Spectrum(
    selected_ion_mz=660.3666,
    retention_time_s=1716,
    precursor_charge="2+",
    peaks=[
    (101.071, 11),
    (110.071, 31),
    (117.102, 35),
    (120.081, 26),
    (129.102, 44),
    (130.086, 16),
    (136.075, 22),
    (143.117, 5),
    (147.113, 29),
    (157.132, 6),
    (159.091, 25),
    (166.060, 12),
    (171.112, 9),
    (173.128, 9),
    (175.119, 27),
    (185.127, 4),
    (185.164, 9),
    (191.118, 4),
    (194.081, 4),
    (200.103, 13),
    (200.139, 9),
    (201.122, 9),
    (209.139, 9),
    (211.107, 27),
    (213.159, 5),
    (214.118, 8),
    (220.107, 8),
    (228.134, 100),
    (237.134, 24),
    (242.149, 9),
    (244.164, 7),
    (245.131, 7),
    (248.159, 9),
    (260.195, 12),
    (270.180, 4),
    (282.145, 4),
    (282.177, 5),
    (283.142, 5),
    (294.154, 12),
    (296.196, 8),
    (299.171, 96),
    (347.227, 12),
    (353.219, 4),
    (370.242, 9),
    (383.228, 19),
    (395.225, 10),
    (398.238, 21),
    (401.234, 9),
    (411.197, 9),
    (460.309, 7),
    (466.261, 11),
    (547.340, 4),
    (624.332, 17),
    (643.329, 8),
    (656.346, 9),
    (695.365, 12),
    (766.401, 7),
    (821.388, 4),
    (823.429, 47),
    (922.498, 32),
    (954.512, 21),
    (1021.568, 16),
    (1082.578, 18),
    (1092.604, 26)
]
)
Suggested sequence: VQAVVGAAGTAFTK
Confidence: very high
Could also be: n/a
PTMs: none | Molecular formula: C59H98N16O18 | Explained intensity: 58% | Bond coverage: 11 of 13 | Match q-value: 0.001 | From protein: Uncharacterized protein (PCOR1329_LOCUS69123, A0ABN9WNS2) | Position in protein: 294-307 | Order not fixed by the main ion series: V1-Q2, G9-T10
Ion assignments:
| m/z | ion |
|---|---|
| 101.071 | imm Q |
| 120.081 | imm F |
| 129.102 | y1-H2O |
| 130.086 | y1-NH3 |
| 143.117 | AV-CO internal |
| 147.113 | y1 |
| 171.112 | AV internal |
| 200.103 | QA internal |
| 200.139 | a2 |
| 211.107 | b2-NH3 |
| 228.134 | b2 |
| 248.159 | y2 |
| 270.180 | AVV internal |
| 282.145 | b3-NH3 |
| 299.171 | b3 |
| 370.242 | a4 |
| 395.225 | y3 |
| 398.238 | b4 |
| 466.261 | y4 |
| 624.332 | y6 |
| 695.365 | y7 |
| 766.401 | y8 |
| 823.429 | y9 |
| 922.498 | y10 |
| 1021.568 | y11 |
| 1092.604 | y12 |

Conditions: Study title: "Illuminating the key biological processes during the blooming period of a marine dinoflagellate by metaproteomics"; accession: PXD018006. The sample is from Prorocentrum donghaiense. Experimental condition: material: cells (field phytoplankton); setting: coastal sea, dinoflagellate bloom area; extract: tryptic peptides, high-pH reversed-phase fraction. Enzyme: trypsin. Instrument: Q Exactive HF (fragmentation by HCD).